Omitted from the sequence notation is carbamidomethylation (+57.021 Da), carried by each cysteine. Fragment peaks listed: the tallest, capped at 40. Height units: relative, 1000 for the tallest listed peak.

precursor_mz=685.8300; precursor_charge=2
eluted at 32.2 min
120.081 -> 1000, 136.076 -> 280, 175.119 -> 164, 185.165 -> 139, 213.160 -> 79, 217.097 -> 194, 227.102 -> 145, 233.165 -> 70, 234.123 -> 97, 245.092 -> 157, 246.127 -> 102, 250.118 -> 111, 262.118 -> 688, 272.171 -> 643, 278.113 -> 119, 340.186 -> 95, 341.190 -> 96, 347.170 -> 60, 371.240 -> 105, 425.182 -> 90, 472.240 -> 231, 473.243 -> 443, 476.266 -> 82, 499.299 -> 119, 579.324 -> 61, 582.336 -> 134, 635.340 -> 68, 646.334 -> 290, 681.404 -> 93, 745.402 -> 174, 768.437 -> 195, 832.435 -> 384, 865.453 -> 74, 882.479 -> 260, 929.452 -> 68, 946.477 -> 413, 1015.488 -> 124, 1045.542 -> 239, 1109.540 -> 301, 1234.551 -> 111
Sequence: FNYNSVM[Oxidation]QVPR
Match confidence: confident, 99%
Modifications: oxidation on M7; Chemical formula: C60H91N17O18S; Precursor error: +0.4 ppm; Precursor neutral mass: 1369.645 Da; Order not shown by the fragments: F1-N2
Ion assignments: {"Imm-F": 120.081, "Imm-Y": 136.076, "y1": 175.119, "a2": 234.123, "b2-17": 245.092, "internal-NY-28": 250.118, "b2": 262.118, "y2": 272.171, "internal-NY": 278.113, "y3": 371.240, "b3": 425.182, "y4": 499.299, "y5-64": 582.336, "y5": 646.334, "y6-64": 681.404, "y6": 745.402, "y7-64": 768.437, "y7": 832.435, "y8-64": 882.479, "y8-17": 929.452, "y8": 946.477, "y9-64": 1045.542, "y9": 1109.540}

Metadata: Proteolysis was carried out with trypsin. Peptides were fragmented with HCD and the spectra were recorded on Orbitrap Exploris 480.